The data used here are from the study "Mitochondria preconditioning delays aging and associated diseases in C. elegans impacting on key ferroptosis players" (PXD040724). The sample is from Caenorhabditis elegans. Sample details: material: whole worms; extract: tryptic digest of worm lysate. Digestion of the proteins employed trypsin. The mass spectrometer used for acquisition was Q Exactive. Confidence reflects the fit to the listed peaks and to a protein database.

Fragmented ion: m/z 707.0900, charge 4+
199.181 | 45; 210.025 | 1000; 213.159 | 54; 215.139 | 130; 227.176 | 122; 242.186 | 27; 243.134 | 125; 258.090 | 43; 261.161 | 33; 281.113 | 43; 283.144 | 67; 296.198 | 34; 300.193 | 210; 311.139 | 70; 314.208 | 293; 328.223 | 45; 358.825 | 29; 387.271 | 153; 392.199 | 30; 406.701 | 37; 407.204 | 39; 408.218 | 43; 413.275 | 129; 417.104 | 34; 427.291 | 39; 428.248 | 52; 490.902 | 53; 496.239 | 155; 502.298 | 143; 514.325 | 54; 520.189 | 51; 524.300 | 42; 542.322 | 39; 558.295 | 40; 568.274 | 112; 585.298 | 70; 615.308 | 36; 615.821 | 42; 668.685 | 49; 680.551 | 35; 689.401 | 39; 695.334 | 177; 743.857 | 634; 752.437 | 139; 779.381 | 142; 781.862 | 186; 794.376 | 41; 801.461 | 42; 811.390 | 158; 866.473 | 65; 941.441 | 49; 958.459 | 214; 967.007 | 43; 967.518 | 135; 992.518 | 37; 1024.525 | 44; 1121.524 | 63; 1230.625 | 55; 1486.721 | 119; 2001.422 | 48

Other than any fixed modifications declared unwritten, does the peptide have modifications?
Yes (carbamidomethylation on C13).

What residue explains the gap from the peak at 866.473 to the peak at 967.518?
gap=101.045; residue=threonine (T); residue mass=101.048

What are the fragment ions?
213.159 (IV internal) | 242.186 (b2) | 258.090 (PC(+57.02) internal) | 283.144 (FY-28 internal) | 311.139 (FY internal) | 387.271 (y3) | 496.239 (y12^3) | 502.298 (y4) | 568.274 (b5-17) | 585.298 (b5) | 615.308 (y10^2) | 695.334 (y11^2) | 743.857 (y12^2) | 752.437 (y6) | 779.381 (y13^2) | 794.376 (b7-17) | 811.390 (b7) | 866.473 (y7) | 941.441 (b8-17) | 958.459 (b8) | 967.518 (y8) | 1121.524 (b9) | 1486.721 (y12)

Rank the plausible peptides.
  KIDNNPEFYFAPC(+57.02)DFTNHIDIVR: 99%

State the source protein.
Acetyl-CoA hydrolase (CELE_ZK1320.9, Q09657), residues 315 to 337.

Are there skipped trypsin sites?
The peptide has 1, after K1.